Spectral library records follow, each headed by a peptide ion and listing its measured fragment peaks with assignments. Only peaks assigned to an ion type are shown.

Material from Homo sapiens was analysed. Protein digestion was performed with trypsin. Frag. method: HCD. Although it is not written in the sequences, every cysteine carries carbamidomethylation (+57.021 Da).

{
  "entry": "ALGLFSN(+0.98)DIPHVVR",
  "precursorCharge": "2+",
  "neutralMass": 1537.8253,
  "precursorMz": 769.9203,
  "MZ": [1037.536,1184.604,607.367,242.149,720.451,950.504,835.478,327.238,120.081,185.128,157.133,1354.708,355.233,175.119,592.805,274.187,143.118,373.254,519.271,1166.590,677.860,171.113,818.448,284.195,235.108,510.318,590.335,1019.532],
  "relInt": [100,78,78,71,56,46,39,34,32,24,22,18,16,14,14,11,8,8,8,8,6,6,6,6,6,5,5,5],
  "assignment": ["y9+","y10+","y5+","b3+","y6+","y8+","y7+","a4+","imm. F","b2+","a2+","y12+","b4+","y1+","y10++","y2+","internal LG-CO","y3+","y9++","b11+","y12++","internal LG","y7-NH3+","internal LGL","internal FS","y4+","y5-NH3+","y9-H2O+"]
}
Conf.: 99%

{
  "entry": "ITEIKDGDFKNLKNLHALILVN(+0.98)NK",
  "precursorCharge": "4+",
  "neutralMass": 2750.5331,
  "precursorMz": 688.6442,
  "MZ": [129.102,261.156,376.182,187.144,147.113,215.139,326.171,197.128,588.335,344.181,475.250,130.086,814.503,244.129,885.540,110.071,701.421,872.435,416.177,120.081,493.287,1022.598,359.156],
  "relInt": [100,39,18,17,17,15,14,12,11,10,9,9,9,8,8,8,8,6,5,4,4,4,4],
  "assignment": ["y1-H2O+","y2+","y3+","a2+","y1+","b2+","b3-H2O+","b2-H2O+","y5+","b3+","y4+","y1-NH3+","y7+","y2-NH3+","y8+","imm. H","y6+","b8+","internal KDGD","imm. F","internal KNLH","y9+","y3-NH3+"]
}
Conf.: 95%

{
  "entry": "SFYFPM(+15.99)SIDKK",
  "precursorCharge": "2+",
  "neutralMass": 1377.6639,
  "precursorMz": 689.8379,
  "MZ": [207.112,834.437,136.075,235.107,398.170,283.144,417.721,981.505,770.440,1144.568,120.080,129.102,147.112,917.505,1080.568,275.208,311.139,491.262,390.237,590.359,245.095,737.397,244.130,130.085],
  "relInt": [100,93,91,74,49,34,33,32,30,28,27,19,16,15,13,12,12,10,8,8,7,7,4,3],
  "assignment": ["a2+","y7+","imm. Y","b2+","b3+","internal FY-CO","y7++","y8+","y7-CH4SO+","y9+","imm. F","y1-H2O+","y1+","y8-CH4SO+","y9-CH4SO+","y2+","internal FY","y8++","y3+","y5+","internal PM(+15.99)","y6+","internal DK","y1-NH3+"]
}
Conf.: 99%

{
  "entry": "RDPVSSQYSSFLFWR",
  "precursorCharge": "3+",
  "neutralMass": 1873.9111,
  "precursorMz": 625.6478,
  "MZ": [120.081,136.076,942.480,770.378,855.454,508.267,621.348,468.257,768.422,1105.542,175.118,101.071,555.287,642.317,272.134,742.381,1107.521,159.091,369.192,537.277,751.402,361.196,1087.552,933.430],
  "relInt": [100,91,58,55,38,37,36,31,30,25,18,17,17,13,12,12,12,12,8,6,6,6,5,5],
  "assignment": ["imm. F","imm. Y","y7+","b7+","y6+","y3+","y4+","b4+","y5+","y8+","y1+","imm. Q","b5+","b6+","b2+","a7+","b10+","imm. W","b3+","b5-H2O+","y5-NH3+","y2+","y8-H2O+","b8+"]
}
Conf.: 99%